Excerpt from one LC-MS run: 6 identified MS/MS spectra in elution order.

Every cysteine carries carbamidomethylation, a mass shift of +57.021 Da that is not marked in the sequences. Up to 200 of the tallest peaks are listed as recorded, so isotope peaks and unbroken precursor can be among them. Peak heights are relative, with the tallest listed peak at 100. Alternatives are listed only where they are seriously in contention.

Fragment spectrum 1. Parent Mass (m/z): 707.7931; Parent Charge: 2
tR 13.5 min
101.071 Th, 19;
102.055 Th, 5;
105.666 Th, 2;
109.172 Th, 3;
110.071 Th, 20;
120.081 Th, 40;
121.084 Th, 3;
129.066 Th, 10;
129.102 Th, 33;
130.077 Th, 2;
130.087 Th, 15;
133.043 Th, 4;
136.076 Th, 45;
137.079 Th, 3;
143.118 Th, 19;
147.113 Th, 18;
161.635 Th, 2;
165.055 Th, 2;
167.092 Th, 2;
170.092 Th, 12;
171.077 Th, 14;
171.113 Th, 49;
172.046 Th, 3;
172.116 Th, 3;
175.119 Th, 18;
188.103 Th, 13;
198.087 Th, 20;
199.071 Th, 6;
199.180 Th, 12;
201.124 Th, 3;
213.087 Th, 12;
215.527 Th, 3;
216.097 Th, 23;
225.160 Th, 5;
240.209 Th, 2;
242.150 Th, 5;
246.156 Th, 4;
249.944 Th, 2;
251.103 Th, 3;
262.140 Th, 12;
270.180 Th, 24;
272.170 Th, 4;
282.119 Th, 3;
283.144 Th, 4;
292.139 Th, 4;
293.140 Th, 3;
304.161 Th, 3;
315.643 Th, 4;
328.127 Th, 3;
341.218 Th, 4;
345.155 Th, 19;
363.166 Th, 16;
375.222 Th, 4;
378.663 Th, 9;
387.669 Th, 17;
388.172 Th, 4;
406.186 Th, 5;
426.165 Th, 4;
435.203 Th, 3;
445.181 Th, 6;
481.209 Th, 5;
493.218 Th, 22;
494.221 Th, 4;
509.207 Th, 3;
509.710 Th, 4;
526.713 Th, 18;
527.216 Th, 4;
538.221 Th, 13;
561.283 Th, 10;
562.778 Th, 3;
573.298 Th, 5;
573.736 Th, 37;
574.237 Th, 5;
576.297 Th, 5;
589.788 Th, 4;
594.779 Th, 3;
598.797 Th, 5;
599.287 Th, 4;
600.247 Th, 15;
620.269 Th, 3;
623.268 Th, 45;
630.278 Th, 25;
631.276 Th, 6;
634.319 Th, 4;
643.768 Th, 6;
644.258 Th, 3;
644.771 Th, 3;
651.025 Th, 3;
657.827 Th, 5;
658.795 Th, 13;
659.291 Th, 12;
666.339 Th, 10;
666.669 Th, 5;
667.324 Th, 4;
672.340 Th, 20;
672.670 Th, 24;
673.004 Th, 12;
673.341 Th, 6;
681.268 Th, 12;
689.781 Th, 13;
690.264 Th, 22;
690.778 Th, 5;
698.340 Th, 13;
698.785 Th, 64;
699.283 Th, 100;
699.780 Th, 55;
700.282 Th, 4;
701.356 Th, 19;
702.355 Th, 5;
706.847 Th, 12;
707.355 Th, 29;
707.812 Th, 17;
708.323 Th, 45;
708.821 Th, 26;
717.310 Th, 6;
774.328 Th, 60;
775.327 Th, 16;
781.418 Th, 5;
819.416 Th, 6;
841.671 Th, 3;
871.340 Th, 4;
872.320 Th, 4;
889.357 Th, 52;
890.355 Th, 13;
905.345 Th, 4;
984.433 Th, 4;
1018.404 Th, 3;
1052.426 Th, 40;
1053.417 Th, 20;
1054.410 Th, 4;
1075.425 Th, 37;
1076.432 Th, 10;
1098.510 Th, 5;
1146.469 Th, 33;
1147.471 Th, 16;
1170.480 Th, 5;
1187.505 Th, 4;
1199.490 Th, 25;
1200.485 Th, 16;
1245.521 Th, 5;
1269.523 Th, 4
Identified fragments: 175.119 is y1; 246.156 is y2; 406.186 is y3; 493.218 is y4; 630.278 is y5; 717.310 is y6; 774.328 is y7; 387.669 is y7++; 889.357 is y8; 445.181 is y8++; 1052.426 is y9; 526.713 is y9++; 1199.490 is y10; 600.247 is y10++; 643.768 is y11++; 216.097 is b2; 363.166 is b3; 378.663 is y7-H2O++; 871.340 is y8-H2O; 198.087 is b2-H2O; 199.071 is b2-NH3; 345.155 is b3-H2O; 509.207 is b4-NH3; 905.345 is b8-NH3; 101.071 is a1; 188.103 is a2; 698.785 is precursor-H2O++; 699.283 is precursor-NH3++; 282.119 is int GSH; 426.165 is int FYD; 110.071 is immonium H; 120.081 is immonium F; 133.043 is immonium C(cam); 136.076 is immonium Y; 121.084 is immonium F M+1; 137.079 is immonium Y M+1; 388.172 is y7++ M+1; 494.221 is y4 M+1; 527.216 is y9++ M+1; 631.276 is y5 M+1; 699.780 is precursor-NH3++ M+1; 700.282 is precursor-NH3++ M+2; 775.327 is y7 M+1; 890.355 is y8 M+1; 1200.485 is y10 M+1
Peptide: QSFYDGSHSCAR - 99%
Calculated mass: 1413.5732 Da
Backbone bonds with an ion: 11 of 11
Observed mass: 1413.572 Da
Residues the ladder does not order: none
Another precursor seems to contribute: VAVAGCCHGELDK, charge 2, m/z 708.32; its peaks: 147.113 is y1; 171.113 is b2; 262.140 is y2; 270.180 is b3; 341.218 is b4; 375.222 is y3; 561.283 is y5; 1018.404 is y8; 1075.425 is y9; 1146.469 is y10

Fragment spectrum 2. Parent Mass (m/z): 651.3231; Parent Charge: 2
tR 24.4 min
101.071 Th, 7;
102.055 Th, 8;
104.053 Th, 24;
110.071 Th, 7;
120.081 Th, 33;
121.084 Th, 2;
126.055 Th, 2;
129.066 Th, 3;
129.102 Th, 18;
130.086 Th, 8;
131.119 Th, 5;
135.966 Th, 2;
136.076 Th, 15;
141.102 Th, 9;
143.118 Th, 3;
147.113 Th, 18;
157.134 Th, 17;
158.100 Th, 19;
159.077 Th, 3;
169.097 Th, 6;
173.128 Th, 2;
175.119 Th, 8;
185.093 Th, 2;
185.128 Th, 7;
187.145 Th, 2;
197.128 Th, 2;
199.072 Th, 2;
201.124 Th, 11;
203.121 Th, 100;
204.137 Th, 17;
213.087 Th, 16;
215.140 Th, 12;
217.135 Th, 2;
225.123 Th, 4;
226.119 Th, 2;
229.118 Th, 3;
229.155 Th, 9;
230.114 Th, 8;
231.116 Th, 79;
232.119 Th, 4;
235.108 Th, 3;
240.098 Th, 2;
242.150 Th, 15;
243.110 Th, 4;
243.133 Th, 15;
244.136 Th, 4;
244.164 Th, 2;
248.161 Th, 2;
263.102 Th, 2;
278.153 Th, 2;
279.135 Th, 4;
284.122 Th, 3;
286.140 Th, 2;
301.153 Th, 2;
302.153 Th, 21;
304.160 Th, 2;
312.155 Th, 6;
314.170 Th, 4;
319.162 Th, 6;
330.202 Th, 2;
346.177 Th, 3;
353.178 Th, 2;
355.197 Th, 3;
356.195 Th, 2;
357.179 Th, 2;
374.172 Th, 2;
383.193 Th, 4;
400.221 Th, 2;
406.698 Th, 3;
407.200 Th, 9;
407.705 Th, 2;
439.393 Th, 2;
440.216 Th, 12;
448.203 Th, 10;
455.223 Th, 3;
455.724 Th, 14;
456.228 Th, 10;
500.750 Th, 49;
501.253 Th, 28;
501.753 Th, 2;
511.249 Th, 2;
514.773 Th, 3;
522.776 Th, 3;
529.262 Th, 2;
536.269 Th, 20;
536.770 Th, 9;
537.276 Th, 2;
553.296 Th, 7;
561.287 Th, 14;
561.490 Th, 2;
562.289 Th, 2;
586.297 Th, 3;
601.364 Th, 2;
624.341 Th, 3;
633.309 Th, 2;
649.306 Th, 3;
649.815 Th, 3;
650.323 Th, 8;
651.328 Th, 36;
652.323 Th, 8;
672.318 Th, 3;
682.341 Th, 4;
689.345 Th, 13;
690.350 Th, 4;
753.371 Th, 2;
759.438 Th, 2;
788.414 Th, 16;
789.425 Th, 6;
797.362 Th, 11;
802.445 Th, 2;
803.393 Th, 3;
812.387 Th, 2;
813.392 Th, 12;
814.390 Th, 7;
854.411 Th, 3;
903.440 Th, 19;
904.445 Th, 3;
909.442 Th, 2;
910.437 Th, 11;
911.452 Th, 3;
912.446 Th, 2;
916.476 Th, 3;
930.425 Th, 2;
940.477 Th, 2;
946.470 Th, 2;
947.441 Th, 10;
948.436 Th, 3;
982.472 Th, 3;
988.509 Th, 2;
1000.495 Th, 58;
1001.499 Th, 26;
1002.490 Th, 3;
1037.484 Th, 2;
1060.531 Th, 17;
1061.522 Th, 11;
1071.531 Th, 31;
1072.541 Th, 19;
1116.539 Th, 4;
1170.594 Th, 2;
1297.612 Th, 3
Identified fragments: 147.113 is y1; 204.137 is y2; 319.162 is y3; 448.203 is y4; 561.287 is y5; 689.345 is y6; 788.414 is y7; 903.440 is y8; 1000.495 is y9; 500.750 is y9++; 1071.531 is y10; 536.269 is y10++; 1170.594 is y11; 231.116 is b2; 302.153 is b3; 129.102 is y1-H2O; 130.086 is y1-NH3; 301.153 is y3-H2O; 672.318 is y6-NH3; 203.121 is a2; 651.328 is precursor++; 141.102 is int AP-CO; 169.097 is int AP; 185.093 is int PD-CO; 213.087 is int PD; 215.140 is int IE-CO; 225.123 is int IE-H2O; 242.150 is int QI; 243.133 is int IE; 284.122 is int APD; 312.155 is int PDV; 383.193 is int VAPD; 440.216 is int PDVQ; 553.296 is int PDVQI; 682.341 is int PDVQIE; 101.071 is immonium Q; 102.055 is immonium E; 104.053 is immonium M; 232.119 is b2 M+1; 244.136 is int IE M+1; 501.253 is y9++ M+1; 501.753 is y9++ M+2; 536.770 is y10++ M+1; 537.276 is y10++ M+2; 562.289 is y5 M+1; 690.350 is y6 M+1; 904.445 is y8 M+1; 1001.499 is y9 M+1; 1072.541 is y10 M+1
Peptide: MVAPDVQIEDGK - 99%
Calculated mass: 1300.6333 Da
Backbone bonds with an ion: 11 of 11
Observed mass: 1300.632 Da
Residues the ladder does not order: none

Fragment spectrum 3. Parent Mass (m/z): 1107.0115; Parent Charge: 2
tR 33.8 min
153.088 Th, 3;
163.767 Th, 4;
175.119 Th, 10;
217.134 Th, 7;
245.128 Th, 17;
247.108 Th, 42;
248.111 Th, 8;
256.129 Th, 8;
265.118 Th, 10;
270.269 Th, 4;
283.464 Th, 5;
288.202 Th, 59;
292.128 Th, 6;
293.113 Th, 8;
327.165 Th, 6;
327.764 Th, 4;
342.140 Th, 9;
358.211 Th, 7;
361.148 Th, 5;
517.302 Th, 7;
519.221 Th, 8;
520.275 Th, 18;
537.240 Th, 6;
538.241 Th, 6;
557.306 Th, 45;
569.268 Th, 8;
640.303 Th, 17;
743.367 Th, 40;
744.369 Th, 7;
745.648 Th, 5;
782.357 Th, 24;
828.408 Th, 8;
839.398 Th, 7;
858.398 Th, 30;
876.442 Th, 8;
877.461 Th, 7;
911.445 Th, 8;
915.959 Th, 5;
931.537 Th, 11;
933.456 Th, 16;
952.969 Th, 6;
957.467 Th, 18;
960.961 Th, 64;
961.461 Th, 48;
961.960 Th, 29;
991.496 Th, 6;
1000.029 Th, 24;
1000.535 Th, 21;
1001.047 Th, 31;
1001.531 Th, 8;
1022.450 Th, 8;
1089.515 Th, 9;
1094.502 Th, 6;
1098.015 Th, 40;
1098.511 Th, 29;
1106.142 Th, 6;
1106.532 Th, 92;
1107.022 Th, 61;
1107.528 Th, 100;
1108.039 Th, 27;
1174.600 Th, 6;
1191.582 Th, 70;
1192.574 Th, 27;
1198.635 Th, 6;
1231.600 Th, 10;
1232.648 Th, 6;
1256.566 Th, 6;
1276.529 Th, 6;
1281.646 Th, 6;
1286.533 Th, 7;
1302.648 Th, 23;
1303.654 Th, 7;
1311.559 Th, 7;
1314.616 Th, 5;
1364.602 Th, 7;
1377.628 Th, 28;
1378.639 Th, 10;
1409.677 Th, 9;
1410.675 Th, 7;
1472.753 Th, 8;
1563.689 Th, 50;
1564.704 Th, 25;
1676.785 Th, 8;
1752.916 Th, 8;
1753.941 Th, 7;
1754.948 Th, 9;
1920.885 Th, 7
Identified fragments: 175.119 is y1; 288.202 is y2; 557.306 is y5; 743.367 is y7; 858.398 is y8; 957.467 is y9; 1191.582 is y11; 1377.628 is y13; 1563.689 is y15; 782.357 is y15++; 1676.785 is y16; 1920.885 is y18; 960.961 is y18++; 293.113 is b2; 537.240 is b4; 1022.450 is b9; 1256.566 is b11; 519.221 is b4-H2O; 265.118 is a2; 1098.015 is precursor-H2O++; 217.134 is int PF-CO; 245.128 is int PF; 358.211 is int PFI; 744.369 is y7 M+1; 961.461 is y18++ M+1; 961.960 is y18++ M+2; 1098.511 is precursor-H2O++ M+1; 1378.639 is y13 M+1; 1564.704 is y15 M+1
Peptide: EYPFIGEGEPHVDGEPGDLR - 99%
Calculated mass: 2212.0073 Da
Backbone bonds with an ion: 11 of 19
Observed mass: 2212.008 Da
Residues the ladder does not order: E1-Y2, P3-F4, G6-E7, G8-E9, P10-H11, G14-E15, P16-D18

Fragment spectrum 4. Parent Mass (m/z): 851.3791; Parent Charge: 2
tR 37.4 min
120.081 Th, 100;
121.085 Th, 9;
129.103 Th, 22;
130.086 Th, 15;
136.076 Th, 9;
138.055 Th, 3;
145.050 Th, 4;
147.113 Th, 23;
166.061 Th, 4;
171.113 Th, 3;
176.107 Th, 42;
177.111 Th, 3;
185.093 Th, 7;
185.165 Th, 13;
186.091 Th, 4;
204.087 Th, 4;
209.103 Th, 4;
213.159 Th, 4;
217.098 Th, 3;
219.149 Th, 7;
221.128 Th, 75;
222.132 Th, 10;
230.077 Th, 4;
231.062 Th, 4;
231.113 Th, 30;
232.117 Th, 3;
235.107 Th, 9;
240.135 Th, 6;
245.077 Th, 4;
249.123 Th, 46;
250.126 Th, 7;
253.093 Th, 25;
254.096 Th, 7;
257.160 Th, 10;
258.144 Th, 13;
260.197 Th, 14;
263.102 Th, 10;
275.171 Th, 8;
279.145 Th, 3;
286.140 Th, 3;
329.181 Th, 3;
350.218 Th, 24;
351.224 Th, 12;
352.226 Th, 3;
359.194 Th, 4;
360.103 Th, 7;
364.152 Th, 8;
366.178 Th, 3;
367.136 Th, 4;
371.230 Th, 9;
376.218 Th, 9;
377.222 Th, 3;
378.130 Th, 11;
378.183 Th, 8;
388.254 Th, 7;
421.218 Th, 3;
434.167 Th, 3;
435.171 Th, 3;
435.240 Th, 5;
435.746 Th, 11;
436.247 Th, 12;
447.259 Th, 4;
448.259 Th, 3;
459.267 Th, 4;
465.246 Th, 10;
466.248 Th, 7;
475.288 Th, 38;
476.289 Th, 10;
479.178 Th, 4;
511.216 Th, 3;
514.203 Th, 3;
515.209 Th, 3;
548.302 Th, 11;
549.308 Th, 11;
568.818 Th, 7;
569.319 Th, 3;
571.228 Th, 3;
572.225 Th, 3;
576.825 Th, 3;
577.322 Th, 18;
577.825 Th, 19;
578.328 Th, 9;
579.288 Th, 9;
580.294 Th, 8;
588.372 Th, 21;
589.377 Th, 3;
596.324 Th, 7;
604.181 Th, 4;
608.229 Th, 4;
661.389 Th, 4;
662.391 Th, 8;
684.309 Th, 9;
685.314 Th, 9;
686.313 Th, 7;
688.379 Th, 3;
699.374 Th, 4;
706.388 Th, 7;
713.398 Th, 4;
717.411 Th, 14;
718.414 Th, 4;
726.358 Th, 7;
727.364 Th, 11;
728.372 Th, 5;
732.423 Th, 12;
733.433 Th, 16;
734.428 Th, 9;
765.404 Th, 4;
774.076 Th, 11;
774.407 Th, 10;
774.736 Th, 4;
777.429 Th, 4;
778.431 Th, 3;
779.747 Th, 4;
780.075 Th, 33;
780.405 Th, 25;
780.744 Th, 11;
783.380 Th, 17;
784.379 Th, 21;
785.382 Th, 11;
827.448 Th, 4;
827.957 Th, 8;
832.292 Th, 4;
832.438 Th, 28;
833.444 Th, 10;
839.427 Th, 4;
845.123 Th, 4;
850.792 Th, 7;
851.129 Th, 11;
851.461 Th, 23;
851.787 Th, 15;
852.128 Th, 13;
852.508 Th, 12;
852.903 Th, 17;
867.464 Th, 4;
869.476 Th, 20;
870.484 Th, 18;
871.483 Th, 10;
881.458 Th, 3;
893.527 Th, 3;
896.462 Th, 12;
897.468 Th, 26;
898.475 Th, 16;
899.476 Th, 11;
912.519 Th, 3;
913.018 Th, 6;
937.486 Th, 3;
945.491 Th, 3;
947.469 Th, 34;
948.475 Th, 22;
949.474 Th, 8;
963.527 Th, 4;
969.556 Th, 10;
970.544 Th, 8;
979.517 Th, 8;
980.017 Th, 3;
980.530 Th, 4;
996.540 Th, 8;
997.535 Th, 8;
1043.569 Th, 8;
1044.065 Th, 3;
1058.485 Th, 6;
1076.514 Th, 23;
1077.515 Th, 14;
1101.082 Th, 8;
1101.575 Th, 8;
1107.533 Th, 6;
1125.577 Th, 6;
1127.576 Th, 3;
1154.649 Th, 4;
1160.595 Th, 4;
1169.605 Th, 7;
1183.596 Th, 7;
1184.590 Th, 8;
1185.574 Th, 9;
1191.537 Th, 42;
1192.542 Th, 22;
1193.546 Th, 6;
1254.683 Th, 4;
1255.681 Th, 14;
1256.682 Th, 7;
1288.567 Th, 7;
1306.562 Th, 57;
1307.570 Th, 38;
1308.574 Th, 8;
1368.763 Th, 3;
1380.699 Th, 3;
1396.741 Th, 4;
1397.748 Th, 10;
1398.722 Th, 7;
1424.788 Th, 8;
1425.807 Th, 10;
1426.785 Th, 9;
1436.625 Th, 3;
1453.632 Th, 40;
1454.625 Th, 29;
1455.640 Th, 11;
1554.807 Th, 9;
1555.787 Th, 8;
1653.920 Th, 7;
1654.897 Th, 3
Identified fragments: 147.113 is y1; 260.197 is y2; 388.254 is y3; 475.288 is y4; 588.372 is y5; 717.411 is y6; 832.438 is y7; 947.469 is y8; 1076.514 is y9; 1191.537 is y10; 1306.562 is y11; 1453.632 is y12; 249.123 is b2; 511.216 is b4; 129.103 is y1-H2O; 130.086 is y1-NH3; 371.230 is y3-NH3; 231.113 is b2-H2O; 378.183 is b3-H2O; 608.229 is b5-H2O; 221.128 is a2; 231.062 is int DD; 235.107 is int FD-CO; 245.077 is int DE; 263.102 is int FD; 329.181 is int LSQ; 360.103 is int DDE; 364.152 is int TFD; 378.130 is int FDD; 479.178 is int TFDD; 120.081 is immonium F; 121.085 is immonium F M+1; 222.132 is a2 M+1; 232.117 is b2-H2O M+1; 250.126 is b2 M+1; 476.289 is y4 M+1; 589.377 is y5 M+1; 718.414 is y6 M+1; 833.444 is y7 M+1; 948.475 is y8 M+1; 949.474 is y8 M+2; 1077.515 is y9 M+1; 1192.542 is y10 M+1; 1193.546 is y10 M+2; 1307.570 is y11 M+1; 1308.574 is y11 M+2; 1454.625 is y12 M+1; 1455.640 is y12 M+2
Peptide: FTFDDEDDELSQLK - 99%
Calculated mass: 1700.7417 Da
Backbone bonds with an ion: 12 of 13
Observed mass: 1700.744 Da
Residues the ladder does not order: F1-T2

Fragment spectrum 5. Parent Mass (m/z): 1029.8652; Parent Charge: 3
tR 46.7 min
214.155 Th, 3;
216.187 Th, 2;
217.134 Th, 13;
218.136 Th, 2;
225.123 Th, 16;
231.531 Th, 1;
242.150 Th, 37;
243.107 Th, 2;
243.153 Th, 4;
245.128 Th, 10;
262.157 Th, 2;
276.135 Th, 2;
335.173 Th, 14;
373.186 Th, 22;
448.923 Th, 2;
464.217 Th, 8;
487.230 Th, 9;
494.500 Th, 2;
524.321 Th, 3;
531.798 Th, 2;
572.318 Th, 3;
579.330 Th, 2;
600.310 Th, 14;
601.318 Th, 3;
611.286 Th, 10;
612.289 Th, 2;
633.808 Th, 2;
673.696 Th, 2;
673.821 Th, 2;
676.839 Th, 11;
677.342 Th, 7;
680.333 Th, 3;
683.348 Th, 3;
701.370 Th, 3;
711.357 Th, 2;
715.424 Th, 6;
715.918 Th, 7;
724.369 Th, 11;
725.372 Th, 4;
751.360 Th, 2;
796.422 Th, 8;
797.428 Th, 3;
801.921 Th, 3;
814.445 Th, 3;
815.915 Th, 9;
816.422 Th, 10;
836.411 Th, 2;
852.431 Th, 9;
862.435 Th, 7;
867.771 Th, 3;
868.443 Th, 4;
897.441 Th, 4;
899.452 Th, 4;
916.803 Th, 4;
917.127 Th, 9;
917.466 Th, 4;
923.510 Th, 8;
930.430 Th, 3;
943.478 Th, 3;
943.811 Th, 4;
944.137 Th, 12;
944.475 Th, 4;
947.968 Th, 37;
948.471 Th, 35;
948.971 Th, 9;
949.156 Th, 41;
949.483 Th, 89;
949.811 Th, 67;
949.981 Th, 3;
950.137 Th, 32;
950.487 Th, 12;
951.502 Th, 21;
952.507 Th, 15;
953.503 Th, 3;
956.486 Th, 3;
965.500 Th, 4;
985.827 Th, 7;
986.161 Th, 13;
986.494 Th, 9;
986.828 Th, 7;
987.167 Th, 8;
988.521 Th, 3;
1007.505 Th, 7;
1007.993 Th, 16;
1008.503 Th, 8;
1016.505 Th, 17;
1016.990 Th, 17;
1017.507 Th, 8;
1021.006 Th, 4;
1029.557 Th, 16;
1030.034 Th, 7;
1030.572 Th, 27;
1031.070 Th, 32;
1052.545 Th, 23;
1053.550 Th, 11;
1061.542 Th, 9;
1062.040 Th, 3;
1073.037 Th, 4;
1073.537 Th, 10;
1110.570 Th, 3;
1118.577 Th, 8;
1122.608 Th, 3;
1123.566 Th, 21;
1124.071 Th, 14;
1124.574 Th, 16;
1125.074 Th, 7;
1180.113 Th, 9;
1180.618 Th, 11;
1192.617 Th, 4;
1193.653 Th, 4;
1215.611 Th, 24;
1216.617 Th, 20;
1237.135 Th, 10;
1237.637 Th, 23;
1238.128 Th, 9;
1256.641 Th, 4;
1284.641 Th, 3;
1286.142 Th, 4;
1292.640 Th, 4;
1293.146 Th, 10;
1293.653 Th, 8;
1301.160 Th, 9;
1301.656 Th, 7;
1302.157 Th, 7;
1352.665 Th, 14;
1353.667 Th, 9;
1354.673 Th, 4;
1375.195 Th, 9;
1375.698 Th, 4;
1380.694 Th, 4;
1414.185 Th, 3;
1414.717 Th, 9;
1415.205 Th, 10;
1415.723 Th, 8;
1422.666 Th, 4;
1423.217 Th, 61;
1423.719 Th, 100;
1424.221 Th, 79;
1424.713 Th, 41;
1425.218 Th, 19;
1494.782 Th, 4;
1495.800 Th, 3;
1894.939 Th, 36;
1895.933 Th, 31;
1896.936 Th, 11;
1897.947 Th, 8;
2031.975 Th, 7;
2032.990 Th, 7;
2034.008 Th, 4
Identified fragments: 335.173 is y3; 464.217 is y4; 611.286 is y5; 724.369 is y6; 852.431 is y7; 965.500 is y8; 1052.545 is y9; 1215.611 is y10; 1352.665 is y11; 676.839 is y11++; 899.452 is y16++; 1894.939 is y17; 947.968 is y17++; 2031.975 is y18; 1016.505 is y18++; 1073.037 is y19++; 1123.566 is y20++; 1180.113 is y21++; 1237.135 is y22++; 1301.160 is y23++; 916.803 is y24+++; 1423.217 is y25++; 949.156 is y25+++; 242.150 is b2; 1061.542 is b19++; 1007.505 is y18-H2O++; 1007.993 is y18-NH3++; 1292.640 is y23-NH3++; 1414.717 is y25-NH3++; 225.123 is b2-NH3; 711.357 is b6-NH3; 214.155 is a2; 217.134 is int PF-CO; 243.107 is int QN; 245.128 is int PF; 276.135 is int FQ; 373.186 is int QPF; 487.230 is int PFQN; 600.310 is int PFQNL; 218.136 is int PF-CO M+1; 243.153 is b2 M+1; 601.318 is int PFQNL M+1; 612.289 is y5 M+1; 677.342 is y11++ M+1; 725.372 is y6 M+1; 948.471 is y17++ M+1; 948.971 is y17++ M+2; 949.483 is y25+++ M+1; 949.811 is y25+++ M+2; 950.137 is y25+++ M+3; 1008.503 is y18-NH3++ M+1; 1053.550 is y9 M+1; 1062.040 is b19++ M+1; 1073.537 is y19++ M+1; 1124.071 is y20++ M+1; 1124.574 is y20++ M+2; 1125.074 is y20++ M+3; 1180.618 is y21++ M+1; 1216.617 is y10 M+1; 1237.637 is y22++ M+1; 1293.146 is y23-NH3++ M+1; 1293.653 is y23-NH3++ M+2; 1301.656 is y23++ M+1; 1302.157 is y23++ M+2; 1353.667 is y11 M+1; 1354.673 is y11 M+2; 1423.719 is y25++ M+1; 1424.221 is y25++ M+2; 1424.713 is y25++ M+3; 1895.933 is y17 M+1; 1896.936 is y17 M+2; 1897.947 is y17 M+3; 2032.990 is y18 M+1; 2034.008 is y18 M+2
Peptide: IQPFQNLTLHPASSSLHYSLQLFEGMK selected as M+1 - 90%
Calculated mass: 3085.5695 Da
Backbone bonds with an ion: 19 of 26
Observed mass: 3086.574 Da (M+1 peak)
Residues the ladder does not order: I1-Q2, A12-L16, G25-K27

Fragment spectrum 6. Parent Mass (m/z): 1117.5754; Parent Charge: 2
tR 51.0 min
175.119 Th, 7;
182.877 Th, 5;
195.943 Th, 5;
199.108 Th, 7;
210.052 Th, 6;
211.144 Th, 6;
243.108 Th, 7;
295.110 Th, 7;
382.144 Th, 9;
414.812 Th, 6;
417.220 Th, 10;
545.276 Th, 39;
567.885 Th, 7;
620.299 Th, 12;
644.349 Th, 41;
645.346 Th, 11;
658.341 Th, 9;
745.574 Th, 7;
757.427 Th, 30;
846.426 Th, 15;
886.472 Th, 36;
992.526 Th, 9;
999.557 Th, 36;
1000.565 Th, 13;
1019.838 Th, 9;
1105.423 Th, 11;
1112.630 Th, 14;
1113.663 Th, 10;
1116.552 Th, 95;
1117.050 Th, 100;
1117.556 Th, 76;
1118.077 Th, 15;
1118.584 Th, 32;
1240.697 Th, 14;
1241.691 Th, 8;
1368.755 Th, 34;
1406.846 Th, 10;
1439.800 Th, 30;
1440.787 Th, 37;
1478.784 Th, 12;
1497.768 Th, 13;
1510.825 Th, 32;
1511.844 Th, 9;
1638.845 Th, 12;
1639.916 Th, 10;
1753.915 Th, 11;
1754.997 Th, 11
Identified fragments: 175.119 is y1; 417.220 is y3; 545.276 is y4; 644.349 is y5; 757.427 is y6; 886.472 is y7; 999.557 is y8; 1112.630 is y9; 1240.697 is y10; 1368.755 is y11; 1439.800 is y12; 1510.825 is y13; 295.110 is b2; 382.144 is b3; 243.108 is int NQ; 645.346 is y5 M+1; 1000.565 is y8 M+1; 1241.691 is y10 M+1
Peptide: YMSVNQAAQQLLEIVQNQR selected as M+1 - 85%
Calculated mass: 2232.1321 Da
Backbone bonds with an ion: 14 of 18
Observed mass: 2233.136 Da (M+1 peak)
Residues the ladder does not order: Y1-M2, V4-Q6, N17-Q18

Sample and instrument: The sample comes from Homo sapiens. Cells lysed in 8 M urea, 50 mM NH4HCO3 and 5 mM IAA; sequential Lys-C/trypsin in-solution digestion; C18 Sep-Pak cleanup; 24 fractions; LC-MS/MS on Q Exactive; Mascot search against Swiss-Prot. Conditions of this sample: run type: fraction series; strain: Hep3B; material: cells; health: hepatocellular carcinoma; method: Q Exactive, data-dependent LC-MS/MS; fraction: fraction 20. The peptide ions were fragmented by HCD.